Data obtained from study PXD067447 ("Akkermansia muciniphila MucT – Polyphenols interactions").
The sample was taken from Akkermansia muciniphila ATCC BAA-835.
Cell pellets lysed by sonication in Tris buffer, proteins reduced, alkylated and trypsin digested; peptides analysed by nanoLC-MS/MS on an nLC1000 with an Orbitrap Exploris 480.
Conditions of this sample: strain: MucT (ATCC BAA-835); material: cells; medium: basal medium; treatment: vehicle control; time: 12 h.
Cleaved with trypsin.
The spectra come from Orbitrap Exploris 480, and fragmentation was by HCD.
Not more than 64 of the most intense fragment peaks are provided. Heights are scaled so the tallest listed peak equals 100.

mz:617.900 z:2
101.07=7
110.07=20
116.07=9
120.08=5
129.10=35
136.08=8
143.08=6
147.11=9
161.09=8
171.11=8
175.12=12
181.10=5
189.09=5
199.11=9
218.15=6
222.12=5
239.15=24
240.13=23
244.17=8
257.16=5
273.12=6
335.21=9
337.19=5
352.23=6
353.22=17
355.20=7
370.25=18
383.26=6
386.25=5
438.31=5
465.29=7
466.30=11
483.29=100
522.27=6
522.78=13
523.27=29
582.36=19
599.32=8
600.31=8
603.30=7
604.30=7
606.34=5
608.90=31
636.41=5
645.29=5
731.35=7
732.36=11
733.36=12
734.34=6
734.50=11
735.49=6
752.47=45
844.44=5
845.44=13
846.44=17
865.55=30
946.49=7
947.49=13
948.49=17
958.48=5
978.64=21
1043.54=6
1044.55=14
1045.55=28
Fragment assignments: {"147.11": "y1", "218.15": "y2", "483.29": "y5", "582.36": "y6", "752.47": "y8", "865.55": "y9", "978.64": "y10", "257.16": "b2", "370.25": "b3", "129.10": "y1-H2O", "239.15": "b2-H2O", "240.13": "b2-NH3", "352.23": "b3-H2O", "353.22": "b3-NH3", "466.30": "b4-NH3", "636.41": "b6-NH3", "101.07": "a1", "608.90": "parent-H2O^2", "143.08": "internal-AA", "171.11": "internal-LG", "383.26": "internal-LGIV"}
Top hit: QKLLGIVPPAAK (0.99)
PTMs: none
Calculated mass: 1233.7809 Da
Cleavages seen: 7 of 11
Source protein: Sulfatase (Amuc_0565, B2UPC5)
Location: 259-270
Protein's organism: Akkermansia muciniphila
Order not fixed by the main ion series: Q1-K2, G5-I6, P8-A10